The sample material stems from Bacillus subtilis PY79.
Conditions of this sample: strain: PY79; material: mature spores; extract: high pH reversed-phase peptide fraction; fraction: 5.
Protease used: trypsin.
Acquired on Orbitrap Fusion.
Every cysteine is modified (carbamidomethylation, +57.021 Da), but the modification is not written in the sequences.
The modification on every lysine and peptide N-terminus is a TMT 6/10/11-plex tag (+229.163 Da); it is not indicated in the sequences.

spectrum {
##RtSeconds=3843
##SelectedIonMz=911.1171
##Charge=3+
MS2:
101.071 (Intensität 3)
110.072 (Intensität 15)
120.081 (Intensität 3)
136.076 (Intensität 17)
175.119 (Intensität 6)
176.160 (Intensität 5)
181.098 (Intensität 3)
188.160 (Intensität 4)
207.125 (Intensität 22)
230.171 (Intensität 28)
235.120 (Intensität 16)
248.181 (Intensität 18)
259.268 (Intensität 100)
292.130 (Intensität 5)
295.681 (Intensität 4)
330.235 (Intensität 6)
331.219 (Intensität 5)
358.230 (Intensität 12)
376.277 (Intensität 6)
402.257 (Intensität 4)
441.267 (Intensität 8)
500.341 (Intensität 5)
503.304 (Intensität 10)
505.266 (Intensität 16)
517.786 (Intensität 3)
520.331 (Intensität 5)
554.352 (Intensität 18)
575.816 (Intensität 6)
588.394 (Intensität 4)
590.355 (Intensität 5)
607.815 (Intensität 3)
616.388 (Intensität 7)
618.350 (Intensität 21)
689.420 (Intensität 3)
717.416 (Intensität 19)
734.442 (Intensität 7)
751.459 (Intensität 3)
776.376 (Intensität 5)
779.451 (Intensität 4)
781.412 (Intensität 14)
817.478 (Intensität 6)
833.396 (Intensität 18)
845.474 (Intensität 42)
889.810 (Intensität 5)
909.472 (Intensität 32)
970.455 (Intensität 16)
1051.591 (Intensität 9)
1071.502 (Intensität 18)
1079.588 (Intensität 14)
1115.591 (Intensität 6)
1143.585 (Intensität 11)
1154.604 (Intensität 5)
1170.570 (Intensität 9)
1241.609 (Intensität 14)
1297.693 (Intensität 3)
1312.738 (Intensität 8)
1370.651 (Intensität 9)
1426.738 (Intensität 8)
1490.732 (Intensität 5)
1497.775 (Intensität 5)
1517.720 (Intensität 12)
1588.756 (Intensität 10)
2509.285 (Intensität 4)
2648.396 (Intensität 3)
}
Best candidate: QM[+15.9949]IYQPHAFEAVTHGYFYQR
Chance of being right: 99%
Modifications: oxidation on M2; Theoretical neutral mass: 2730.3216 Da; Bond coverage: 15 of 19; Order not shown by the fragments: P6-H7, Y16-Q19
Marked peaks: {"845.474": "b(5)-64", "909.472": "b(5)", "230.171": "whole tag", "618.350": "b(3)", "717.416": "b(4)-64", "1071.502": "y(8)", "833.396": "y(6)", "554.352": "b(3)-64", "136.076": "Imm-Y", "970.455": "y(7)", "505.266": "b(2)", "110.072": "Imm-H", "1241.609": "y(10)", "1079.588": "b(7)-64", "781.412": "b(4)", "358.230": "b(1)", "1517.720": "y(12)", "1143.585": "b(7)", "1588.756": "y(13)", "1370.651": "y(11)", "1170.570": "y(9)", "441.267": "b(2)-64", "1426.738": "b(10)-64", "175.119": "y(1)", "330.235": "a(1)", "1115.591": "a(7)", "1497.775": "b(11)-64", "590.355": "a(3)", "776.376": "y(5)", "1490.732": "b(10)", "101.071": "Imm-Q", "120.081": "Imm-F", "1297.693": "b(9)-64", "607.815": "b(8)^2"}